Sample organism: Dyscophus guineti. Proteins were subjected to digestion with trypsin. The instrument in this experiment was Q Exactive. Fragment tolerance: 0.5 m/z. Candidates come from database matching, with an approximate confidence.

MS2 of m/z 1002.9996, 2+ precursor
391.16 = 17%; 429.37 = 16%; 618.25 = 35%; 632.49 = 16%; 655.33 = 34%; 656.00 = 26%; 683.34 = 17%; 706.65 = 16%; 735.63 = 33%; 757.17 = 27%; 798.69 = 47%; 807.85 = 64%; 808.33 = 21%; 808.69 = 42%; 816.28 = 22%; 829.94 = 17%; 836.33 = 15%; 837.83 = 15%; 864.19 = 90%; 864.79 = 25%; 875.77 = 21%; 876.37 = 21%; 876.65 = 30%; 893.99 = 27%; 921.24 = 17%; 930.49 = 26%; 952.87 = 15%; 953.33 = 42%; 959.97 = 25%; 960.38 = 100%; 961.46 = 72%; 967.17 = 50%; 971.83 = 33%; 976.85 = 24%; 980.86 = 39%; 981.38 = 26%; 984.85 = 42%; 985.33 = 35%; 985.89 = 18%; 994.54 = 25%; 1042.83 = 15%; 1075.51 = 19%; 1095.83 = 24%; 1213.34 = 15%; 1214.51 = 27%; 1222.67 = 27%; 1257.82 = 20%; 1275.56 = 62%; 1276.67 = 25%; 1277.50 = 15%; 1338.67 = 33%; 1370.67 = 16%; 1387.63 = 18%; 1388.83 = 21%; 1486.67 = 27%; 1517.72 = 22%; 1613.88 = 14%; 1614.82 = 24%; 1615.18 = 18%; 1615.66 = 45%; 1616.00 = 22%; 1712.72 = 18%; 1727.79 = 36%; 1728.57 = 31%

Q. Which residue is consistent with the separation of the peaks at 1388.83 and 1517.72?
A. The gap amounts to 128.89; the matching residue is glutamate (E) at residue mass 129.04.

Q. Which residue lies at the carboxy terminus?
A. Lysine (K).

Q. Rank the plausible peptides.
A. {"TTSTPEITVDGERPKDMK": "near certain"}

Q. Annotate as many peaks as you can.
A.
ion	m/z
y5	618.25
y8	960.38
y9	1075.51
y11	1275.56
y12	1388.83
y13	1517.72
y14	1614.82
y14²⁺	807.85
b4	391.16
b9	930.49
b13	1387.63
b16	1727.79
b13-NH3 or y12-H2O	1370.67
y8+i	961.46
y11+i	1276.67

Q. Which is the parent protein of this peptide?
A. PRIT domain-containing protein (A0AAU7BBB6), residues 424 to 441.

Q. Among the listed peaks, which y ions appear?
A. y5, y8, y9, y11, y12, y13 and y14.

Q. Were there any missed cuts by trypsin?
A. The missed-cleavage count is 1, with no cut after K15.